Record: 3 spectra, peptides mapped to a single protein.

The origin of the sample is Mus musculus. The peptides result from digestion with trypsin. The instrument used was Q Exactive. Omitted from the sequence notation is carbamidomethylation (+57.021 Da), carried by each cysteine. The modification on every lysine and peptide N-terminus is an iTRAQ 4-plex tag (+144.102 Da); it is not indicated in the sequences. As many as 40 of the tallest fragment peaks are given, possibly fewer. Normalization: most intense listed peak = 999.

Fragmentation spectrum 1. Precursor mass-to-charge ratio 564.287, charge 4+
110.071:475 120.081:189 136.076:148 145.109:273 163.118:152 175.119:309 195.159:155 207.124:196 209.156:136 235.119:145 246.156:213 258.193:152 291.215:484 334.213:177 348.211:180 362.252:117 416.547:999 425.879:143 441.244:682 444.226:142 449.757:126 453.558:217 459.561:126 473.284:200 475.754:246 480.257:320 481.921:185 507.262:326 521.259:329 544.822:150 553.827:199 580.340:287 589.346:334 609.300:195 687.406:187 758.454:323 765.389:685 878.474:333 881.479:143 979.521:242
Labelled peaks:
H immonium: 110.07
F immonium: 120.08
cleaved tag: 145.11
y1: 175.12
internal PH-CO: 207.12
b1++: 209.16
internal PH: 235.12
b3++: 348.21
b8+++: 425.88
b5++: 441.24
b9+++: 459.56
y4: 480.26
b6++: 521.26
y5: 609.30
y7: 765.39
y8: 878.47
b5: 881.48
y9: 979.52
Peptide candidates:
  KFMADCPHTIGVEFGTR [0.99]

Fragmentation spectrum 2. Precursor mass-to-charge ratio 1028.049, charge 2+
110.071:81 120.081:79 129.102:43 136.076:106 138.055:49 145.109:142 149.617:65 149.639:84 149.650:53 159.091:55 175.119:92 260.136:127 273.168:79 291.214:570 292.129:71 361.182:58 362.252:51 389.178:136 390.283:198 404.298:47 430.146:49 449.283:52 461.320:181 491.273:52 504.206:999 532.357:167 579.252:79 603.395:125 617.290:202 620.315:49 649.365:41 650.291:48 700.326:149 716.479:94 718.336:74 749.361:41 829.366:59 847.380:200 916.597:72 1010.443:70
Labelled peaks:
F immonium: 120.08
cleaved tag: 145.11
b1: 273.17
y1: 291.21
y2: 362.25
y3: 449.28
b3: 491.27
b4: 620.32
y5: 649.37
b5: 749.36
Peptide candidates:
  QFAEENGLLFLEASAK [0.95]
Likely interfering peptide: DEDITEYQSILAAAVK, charge 2, m/z 1027.55; its peaks: b2 389.18, y2 390.28, y3 461.32, b3 504.21, y4 532.36, y5 603.40, b4 617.29, y6 716.48, b5 718.34, b6 847.38, y8 916.60, b7 1010.44

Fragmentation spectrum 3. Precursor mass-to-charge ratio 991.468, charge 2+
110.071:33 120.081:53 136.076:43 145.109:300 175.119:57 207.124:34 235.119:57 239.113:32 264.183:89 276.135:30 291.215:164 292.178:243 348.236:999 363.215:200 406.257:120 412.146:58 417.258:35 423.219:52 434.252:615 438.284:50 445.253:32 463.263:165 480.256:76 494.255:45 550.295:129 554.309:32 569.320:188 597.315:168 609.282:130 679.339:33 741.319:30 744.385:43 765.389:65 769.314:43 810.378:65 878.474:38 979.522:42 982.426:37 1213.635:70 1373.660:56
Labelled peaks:
H immonium: 110.07
F immonium: 120.08
cleaved tag: 145.11
y1: 175.12
a1: 264.18
b1: 292.18
b2: 423.22
y4: 480.26
b3: 494.26
b4: 609.28
a5: 741.32
y7: 765.39
b5: 769.31
y8: 878.47
y9: 979.52
y11: 1213.64
b11: 1373.66
Peptide candidates:
  FMADCPHTIGVEFGTR [0.99]

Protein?
Ras-related protein Rab-14 (Rab14, Q91V41).

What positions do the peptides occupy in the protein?
KFMADCPHTIGVEFGTR (35-51), FMADCPHTIGVEFGTR (36-51), QFAEENGLLFLEASAK (141-156).

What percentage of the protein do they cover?
Residue count: 33 covered of 215 total (15%).